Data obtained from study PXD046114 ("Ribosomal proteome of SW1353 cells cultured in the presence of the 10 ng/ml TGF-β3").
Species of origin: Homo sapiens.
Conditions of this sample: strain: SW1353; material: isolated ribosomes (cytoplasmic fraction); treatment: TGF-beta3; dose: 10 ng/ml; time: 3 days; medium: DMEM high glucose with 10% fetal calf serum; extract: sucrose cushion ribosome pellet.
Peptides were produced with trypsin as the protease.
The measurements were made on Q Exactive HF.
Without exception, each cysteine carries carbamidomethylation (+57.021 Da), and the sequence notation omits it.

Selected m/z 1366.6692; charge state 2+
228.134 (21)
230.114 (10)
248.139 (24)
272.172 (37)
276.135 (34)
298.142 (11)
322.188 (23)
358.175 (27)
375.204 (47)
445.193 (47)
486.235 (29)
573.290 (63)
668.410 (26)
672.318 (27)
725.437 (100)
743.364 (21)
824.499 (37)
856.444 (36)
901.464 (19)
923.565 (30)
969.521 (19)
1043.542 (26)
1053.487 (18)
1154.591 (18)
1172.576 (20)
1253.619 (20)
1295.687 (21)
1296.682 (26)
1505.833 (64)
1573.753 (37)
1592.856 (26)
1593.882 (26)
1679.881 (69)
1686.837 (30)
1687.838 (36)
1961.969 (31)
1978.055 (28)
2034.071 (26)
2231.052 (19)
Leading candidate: QFVQWDELLCQLEAATQVKPAEE (0.90)
Precursor mass error: +2.7 ppm
Intensity explained: 39%
Bonds covered: 9 of 22
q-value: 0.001
From protein: Dynactin subunit 3 (DCTN3, O75935)
Taxon: Homo sapiens
Order not fixed by the main ion series: Q1-F2, Q4-L8, C10-L12, T16-V18, P20-E23
Peak annotations: y4 445.193 | y5 573.290 | y8 901.464 | y10 1043.542 | y11 1172.576 | y14 1573.753 | y15 1686.837 | b2 276.135 | b3 375.204 | b3-NH3 358.175 | b4-NH3 486.235 | b5-NH3 672.318 | a2 248.139 | int PAE 298.142 | y15 isotope 1687.838